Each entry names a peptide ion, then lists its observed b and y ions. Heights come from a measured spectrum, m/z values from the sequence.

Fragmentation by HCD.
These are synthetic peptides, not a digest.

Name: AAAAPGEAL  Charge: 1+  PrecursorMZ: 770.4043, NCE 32
132.102[2] <y1+>
143.081[2] <b2+>
203.139[4] <y2+>
214.119[20] <b3+>
285.156[7] <b4+>
332.182[2] <y3+>
389.203[2] <y4+>
486.256[100] <y5+>
557.293[8] <y6+>
568.273[5] <b7+>
639.310[2] <b8+>

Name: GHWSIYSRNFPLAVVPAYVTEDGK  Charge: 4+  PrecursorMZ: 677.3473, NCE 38
147.113[40] <y1+>
195.088[100] <b2+>
204.134[31] <y2+>
319.161[23] <y3+>
381.167[47] <b3+>
448.204[14] <y4+>
490.240[39] <y9++>
549.251[56] <y5+>
551.265[29] <b9++>
624.799[75] <b10++>
648.320[41] <y6+>
673.325[43] <b11++>
729.867[40] <b12++>
765.386[73] <b13++>
811.383[39] <y7+>
814.920[15] <b14++>
882.420[25] <y8+>
979.473[82] <y9+>
1078.542[11] <y10+>
1248.591[19] <b10+>

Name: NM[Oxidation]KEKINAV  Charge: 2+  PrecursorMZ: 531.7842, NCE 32
118.086[48] <y1+>
189.123[43] <y2+>
262.086[46] <b2+>
303.166[21] <y3+>
473.245[26] <b8++>
474.763[34] <y8++>
544.345[22] <y5+>
673.388[45] <y6+>
760.402[28] <b6+>
801.483[100] <y7+>

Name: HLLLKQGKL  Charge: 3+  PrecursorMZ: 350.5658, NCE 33
132.102[12] <y1+>
159.113[2] <y3++>
251.150[100] <b2+>
260.197[11] <y2+>
287.190[1] <y5++>
303.210[1] <b5++>
317.218[12] <y3+>
343.732[1] <y6++>
364.234[51] <b3+>
367.240[1] <b6++>
395.750[3] <b7++>
400.274[1] <y7++>
445.277[7] <y4+>
459.798[2] <b8++>
477.318[10] <b4+>
573.372[9] <y5+>
605.413[1] <b5+>
686.456[6] <y6+>
799.540[2] <y7+>

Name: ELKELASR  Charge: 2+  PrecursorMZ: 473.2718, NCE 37
175.119[17] <y1+>
243.134[4] <b2+>
262.151[8] <y2+>
333.188[26] <y3+>
352.208[14] <y6++>
371.229[4] <b3+>
408.751[2] <y7++>
446.272[66] <y4+>
500.271[2] <b4+>
575.315[100] <y5+>
703.410[44] <y6+>
816.494[2] <y7+>

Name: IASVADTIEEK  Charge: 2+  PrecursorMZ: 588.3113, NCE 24
185.128[77] <b2+>
272.160[21] <b3+>
276.155[6] <y2+>
371.229[8] <b4+>
405.198[9] <y3+>
496.251[19] <y9++>
531.769[12] <y10++>
619.330[7] <y5+>
734.357[24] <y6+>
805.394[71] <y7+>
904.462[16] <y8+>
991.494[100] <y9+>
1062.531[29] <y10+>

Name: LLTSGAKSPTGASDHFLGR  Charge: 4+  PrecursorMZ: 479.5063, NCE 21
175.119[1] <y1+>
227.175[13] <b2+>
315.180[2] <y5++>
328.223[2] <b3+>
386.528[3] <y11+++>
428.250[1] <b9++>
451.728[2] <y8++>
458.237[1] <y13+++>
492.293[1] <y4+>
500.923[8] <y15+++>
529.934[14] <y16+++>
563.617[100] <y17+++>
579.289[2] <y11++>
601.311[18] <y18+++>
622.805[2] <y12++>

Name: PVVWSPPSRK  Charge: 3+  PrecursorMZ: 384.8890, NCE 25
147.113[1] <y1+>
197.128[19] <b2+>
244.153[3] <y4++>
292.679[55] <y5++>
296.197[16] <b3+>
303.214[1] <y2+>
336.195[5] <y6++>
390.246[9] <y3+>
429.235[8] <y7++>
478.769[12] <y8++>
482.276[6] <b4+>
487.299[100] <y4+>
528.303[6] <y9++>
569.308[26] <b5+>
584.352[41] <y5+>
666.361[1] <b6+>
671.383[20] <y6+>
857.463[5] <y7+>